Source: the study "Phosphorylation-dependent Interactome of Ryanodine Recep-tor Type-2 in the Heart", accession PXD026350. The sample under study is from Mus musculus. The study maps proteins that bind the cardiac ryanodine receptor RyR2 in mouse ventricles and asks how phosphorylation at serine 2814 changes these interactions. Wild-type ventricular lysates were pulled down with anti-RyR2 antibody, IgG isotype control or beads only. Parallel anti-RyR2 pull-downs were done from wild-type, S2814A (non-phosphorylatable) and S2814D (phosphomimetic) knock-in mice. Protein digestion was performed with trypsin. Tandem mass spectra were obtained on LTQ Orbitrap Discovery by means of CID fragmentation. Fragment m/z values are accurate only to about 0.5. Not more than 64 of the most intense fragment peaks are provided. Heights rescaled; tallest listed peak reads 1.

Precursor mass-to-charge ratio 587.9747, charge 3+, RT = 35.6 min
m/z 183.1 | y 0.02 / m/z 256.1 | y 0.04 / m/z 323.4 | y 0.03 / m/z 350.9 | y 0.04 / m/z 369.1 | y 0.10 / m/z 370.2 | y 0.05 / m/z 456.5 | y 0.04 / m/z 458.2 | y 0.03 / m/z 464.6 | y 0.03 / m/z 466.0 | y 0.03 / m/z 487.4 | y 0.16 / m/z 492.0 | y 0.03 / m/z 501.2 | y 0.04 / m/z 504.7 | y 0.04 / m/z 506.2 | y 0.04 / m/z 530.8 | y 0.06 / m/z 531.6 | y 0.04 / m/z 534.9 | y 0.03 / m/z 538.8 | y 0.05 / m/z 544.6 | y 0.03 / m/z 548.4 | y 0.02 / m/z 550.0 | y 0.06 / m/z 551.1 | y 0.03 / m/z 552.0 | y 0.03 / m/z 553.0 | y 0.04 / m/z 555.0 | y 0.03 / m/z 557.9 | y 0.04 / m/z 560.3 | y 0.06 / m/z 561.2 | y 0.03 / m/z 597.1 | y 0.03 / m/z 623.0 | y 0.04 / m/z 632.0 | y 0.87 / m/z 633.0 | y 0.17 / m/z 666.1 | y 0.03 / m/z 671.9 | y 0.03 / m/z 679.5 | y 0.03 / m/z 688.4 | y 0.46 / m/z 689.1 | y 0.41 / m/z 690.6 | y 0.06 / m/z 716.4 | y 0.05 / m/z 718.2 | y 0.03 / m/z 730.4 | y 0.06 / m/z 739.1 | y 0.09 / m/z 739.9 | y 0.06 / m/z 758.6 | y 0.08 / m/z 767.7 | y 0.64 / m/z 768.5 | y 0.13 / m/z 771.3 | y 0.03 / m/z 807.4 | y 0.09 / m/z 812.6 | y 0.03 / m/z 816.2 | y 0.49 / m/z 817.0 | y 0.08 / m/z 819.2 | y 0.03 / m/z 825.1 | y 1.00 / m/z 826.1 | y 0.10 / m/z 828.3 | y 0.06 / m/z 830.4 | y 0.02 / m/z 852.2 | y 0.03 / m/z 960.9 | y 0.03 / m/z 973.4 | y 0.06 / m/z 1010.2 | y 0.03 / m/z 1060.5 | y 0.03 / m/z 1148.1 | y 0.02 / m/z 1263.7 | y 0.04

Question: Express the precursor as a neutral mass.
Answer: 1760.902 Da; that is (m/z − 1.00728) times 3.

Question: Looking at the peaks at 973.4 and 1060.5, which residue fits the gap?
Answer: The spacing comes out at 87.1. That corresponds to serine (S), residue mass 87.0.

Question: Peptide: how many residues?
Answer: 16 amino acid residues.

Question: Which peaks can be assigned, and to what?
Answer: 716.4 [y6], 973.4 [y8 +PC(+57.02)], 487.4 [y8^2], 1060.5 [y9 +S], 530.8 [y9^2], 632.0 [y11^2 +DS], 688.4 [y12^2 +I], 739.1 [y13^2 +T], 767.7 [y14^2 +G], 825.1 [y15^2 +D], 458.2 [y4-NH3], 758.6 [y14-H2O^2], 369.1 [b4-H2O], 771.3 [b8-H2O]

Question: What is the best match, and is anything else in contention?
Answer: IDGTIDSSPC(+57.02)LKVTQK (confidence 0.99)